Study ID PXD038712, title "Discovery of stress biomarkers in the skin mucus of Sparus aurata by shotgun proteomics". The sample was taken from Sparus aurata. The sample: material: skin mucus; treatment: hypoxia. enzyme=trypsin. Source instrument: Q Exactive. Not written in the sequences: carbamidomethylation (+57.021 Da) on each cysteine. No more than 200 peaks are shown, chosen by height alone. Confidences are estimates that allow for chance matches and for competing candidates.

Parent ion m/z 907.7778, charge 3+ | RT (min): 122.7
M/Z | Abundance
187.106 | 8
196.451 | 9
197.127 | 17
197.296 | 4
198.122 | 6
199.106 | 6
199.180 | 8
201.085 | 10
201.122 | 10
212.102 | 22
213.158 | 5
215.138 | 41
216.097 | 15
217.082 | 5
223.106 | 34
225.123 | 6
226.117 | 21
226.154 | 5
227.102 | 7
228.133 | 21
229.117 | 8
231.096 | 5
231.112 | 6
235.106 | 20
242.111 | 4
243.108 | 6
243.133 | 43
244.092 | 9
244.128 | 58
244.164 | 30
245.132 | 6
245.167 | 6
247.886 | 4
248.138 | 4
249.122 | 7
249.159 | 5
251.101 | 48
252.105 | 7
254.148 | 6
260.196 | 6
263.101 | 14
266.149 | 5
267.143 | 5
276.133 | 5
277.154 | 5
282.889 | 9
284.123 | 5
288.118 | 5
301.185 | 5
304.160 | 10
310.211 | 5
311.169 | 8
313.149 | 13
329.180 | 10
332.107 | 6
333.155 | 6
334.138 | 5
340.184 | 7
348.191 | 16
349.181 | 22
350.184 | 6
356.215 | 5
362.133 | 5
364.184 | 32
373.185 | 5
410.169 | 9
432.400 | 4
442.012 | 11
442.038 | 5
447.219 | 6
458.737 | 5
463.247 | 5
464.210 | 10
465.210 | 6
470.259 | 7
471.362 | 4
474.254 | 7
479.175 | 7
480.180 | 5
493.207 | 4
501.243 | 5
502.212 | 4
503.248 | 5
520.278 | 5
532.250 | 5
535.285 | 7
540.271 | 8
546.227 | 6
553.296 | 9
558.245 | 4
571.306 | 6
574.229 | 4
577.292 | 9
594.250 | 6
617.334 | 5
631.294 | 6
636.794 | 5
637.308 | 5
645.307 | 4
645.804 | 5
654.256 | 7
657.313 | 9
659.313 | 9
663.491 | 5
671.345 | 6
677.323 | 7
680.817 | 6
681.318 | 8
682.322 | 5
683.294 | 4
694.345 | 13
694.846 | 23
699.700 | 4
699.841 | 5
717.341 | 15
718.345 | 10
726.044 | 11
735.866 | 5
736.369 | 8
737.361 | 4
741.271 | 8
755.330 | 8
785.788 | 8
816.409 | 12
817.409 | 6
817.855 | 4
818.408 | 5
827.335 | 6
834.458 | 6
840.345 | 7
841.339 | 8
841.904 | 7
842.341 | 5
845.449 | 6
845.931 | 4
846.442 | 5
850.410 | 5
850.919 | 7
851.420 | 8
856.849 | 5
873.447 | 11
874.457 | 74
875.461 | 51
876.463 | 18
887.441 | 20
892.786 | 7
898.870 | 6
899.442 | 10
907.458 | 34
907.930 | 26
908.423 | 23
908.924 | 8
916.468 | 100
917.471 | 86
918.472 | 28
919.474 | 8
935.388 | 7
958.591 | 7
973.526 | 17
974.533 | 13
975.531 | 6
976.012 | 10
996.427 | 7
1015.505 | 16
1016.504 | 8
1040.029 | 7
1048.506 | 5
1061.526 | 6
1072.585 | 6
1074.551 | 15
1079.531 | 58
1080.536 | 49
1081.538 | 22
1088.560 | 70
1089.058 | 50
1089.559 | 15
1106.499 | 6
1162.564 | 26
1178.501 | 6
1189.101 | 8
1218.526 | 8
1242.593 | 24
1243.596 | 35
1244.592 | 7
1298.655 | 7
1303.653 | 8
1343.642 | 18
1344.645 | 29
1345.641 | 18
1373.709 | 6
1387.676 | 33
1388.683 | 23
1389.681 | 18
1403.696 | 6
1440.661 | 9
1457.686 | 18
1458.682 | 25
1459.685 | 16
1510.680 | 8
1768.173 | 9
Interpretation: SYIITGSWNPNTPQFQAVNEETPK
Estimated confidence: 0.90
Other possibilities: n/a
Mods: none; Formula: C122H181N31O40; Precursor mass error: +1.2 ppm; Share of listed intensity explained: 17%; Backbone bonds with an ion: 11 of 23; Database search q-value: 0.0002; Observed mass: 2720.312 Da
Assignments: b2 (251.101); a2 (223.106); y12 (1387.676); b3 (364.184); y2 (244.164); y10 (1162.564); y12 13C (1388.683); y8 (887.441); y12 13C2 (1389.681); y9 (1015.505); y6 (717.341); y12²⁺ (694.345); y7 (816.409); y6 13C (718.345); y15²⁺ 13C2 (851.420); y4-NH3²⁺ (229.117); y9 13C (1016.504); y13-H2O²⁺ 13C (736.369); y4 (474.254); y15-NH3²⁺ (841.904); y15²⁺ 13C (850.919); b2 13C (252.105); y2 13C (245.167); y7 13C (817.409); y15²⁺ (850.410); y2-H2O (226.154); y11-NH3²⁺ (637.308); y7 13C2 (818.408); y13-H2O²⁺ (735.866)
Further peaks fit a co-eluting peptide: ELLNTYYPIEIDSSR/2 at m/z 906.96, with b2 (243.133); y3 (349.181); b3 (356.215); y4 (464.210); b4 (470.259); b5 (571.306); y5 (577.292); y8 (916.468); y9 (1079.531); y10 (1242.593); y11 (1343.642); y12 (1457.686)